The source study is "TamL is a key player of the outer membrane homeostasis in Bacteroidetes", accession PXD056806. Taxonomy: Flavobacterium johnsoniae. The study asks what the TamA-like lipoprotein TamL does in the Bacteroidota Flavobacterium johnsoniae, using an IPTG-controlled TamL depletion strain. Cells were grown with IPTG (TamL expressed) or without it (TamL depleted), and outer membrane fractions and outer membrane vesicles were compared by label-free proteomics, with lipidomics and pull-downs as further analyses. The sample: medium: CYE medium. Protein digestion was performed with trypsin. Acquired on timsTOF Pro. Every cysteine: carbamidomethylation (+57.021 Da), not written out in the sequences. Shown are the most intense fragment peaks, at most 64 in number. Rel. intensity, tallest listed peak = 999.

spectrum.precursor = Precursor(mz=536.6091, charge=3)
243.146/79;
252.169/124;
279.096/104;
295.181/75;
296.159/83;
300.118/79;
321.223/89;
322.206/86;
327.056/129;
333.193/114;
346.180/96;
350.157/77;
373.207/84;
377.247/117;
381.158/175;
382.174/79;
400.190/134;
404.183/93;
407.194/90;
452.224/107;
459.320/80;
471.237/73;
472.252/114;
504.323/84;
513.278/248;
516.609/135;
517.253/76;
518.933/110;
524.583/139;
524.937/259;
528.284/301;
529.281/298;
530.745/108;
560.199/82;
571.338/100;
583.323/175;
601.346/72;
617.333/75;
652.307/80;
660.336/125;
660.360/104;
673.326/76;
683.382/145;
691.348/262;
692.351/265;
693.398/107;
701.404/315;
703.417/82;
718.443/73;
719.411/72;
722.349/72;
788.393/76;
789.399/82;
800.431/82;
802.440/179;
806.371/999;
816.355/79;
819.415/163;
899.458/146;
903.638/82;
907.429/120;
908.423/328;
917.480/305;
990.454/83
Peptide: KPLFNTTDYSFFK
Confidence in the match: fairly high
Modifications: none; Monoisotopic mass: 1606.8031 Da; Precursor mass error: +1.4 ppm; Matched intensity: 36%; Backbone bonds with an ion: 4 of 12; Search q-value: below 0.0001; Order not shown by the fragments: K1-T6, S10-K13
Peak annotations:
243.146/79 = ?;
252.169/124 = ?;
279.096/104 = ?;
295.181/75 = ?;
296.159/83 = ?;
300.118/79 = ?;
321.223/89 = ?;
322.206/86 = ?;
327.056/129 = ?;
333.193/114 = ?;
346.180/96 = y5^2;
350.157/77 = ?;
373.207/84 = ?;
377.247/117 = ?;
381.158/175 = ?;
382.174/79 = ?;
400.190/134 = ?;
404.183/93 = ?;
407.194/90 = ?;
452.224/107 = ?;
459.320/80 = ?;
471.237/73 = ?;
472.252/114 = ?;
504.323/84 = ?;
513.278/248 = ?;
516.609/135 = ?;
517.253/76 = ?;
518.933/110 = ?;
524.583/139 = ?;
524.937/259 = ?;
528.284/301 = y4;
529.281/298 = ?;
530.745/108 = ?;
560.199/82 = ?;
571.338/100 = ?;
583.323/175 = b5-17;
601.346/72 = ?;
617.333/75 = ?;
652.307/80 = ?;
660.336/125 = ?;
660.360/104 = ?;
673.326/76 = y5-18;
683.382/145 = b6-18;
691.348/262 = y5;
692.351/265 = ?;
693.398/107 = ?;
701.404/315 = b6;
703.417/82 = ?;
718.443/73 = ?;
719.411/72 = ?;
722.349/72 = b12-18^2;
788.393/76 = ?;
789.399/82 = ?;
800.431/82 = ?;
802.440/179 = b7;
806.371/999 = y6;
816.355/79 = ?;
819.415/163 = ?;
899.458/146 = b8-18;
903.638/82 = ?;
907.429/120 = y7;
908.423/328 = ?;
917.480/305 = b8;
990.454/83 = y8-18